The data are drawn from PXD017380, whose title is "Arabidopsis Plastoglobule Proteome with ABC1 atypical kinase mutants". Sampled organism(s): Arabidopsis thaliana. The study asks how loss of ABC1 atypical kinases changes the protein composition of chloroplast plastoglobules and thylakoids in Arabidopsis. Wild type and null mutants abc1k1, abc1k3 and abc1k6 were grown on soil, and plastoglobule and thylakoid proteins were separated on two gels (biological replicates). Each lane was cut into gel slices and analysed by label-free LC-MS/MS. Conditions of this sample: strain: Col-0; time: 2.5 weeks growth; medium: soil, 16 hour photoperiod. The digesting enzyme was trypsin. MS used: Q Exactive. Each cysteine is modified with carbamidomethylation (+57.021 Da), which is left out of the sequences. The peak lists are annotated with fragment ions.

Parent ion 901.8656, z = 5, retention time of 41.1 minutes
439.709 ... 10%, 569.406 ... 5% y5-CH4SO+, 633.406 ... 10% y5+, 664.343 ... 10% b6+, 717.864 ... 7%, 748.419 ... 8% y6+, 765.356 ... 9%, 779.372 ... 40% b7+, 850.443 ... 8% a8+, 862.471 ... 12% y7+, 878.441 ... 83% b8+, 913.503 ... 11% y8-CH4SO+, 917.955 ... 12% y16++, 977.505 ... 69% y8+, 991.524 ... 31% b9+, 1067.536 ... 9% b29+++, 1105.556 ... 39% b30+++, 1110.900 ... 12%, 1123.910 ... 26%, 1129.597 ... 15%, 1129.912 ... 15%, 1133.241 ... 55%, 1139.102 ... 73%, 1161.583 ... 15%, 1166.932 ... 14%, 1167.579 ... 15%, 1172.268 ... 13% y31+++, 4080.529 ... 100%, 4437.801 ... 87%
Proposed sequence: LGEHNIDVLEGNEQFINAAK[+14.0157]IITHPNFNGNTLDNDIM[+15.9949]LIK (prob. 0.20); else LGEHNIDVLE[+14.0157]GNEQFINAAKIITHPNFNGNTLDNDIM[+15.9949]LIK (prob. 0.10); else LGEHNIDVLEGNE[+14.0157]QFINAAKIITHPNFNGNTLDNDIM[+15.9949]LIK (prob. 0.10)
Too few site-determining ions to place the modification firmly.
Precursor neutral mass: 4504.292 Da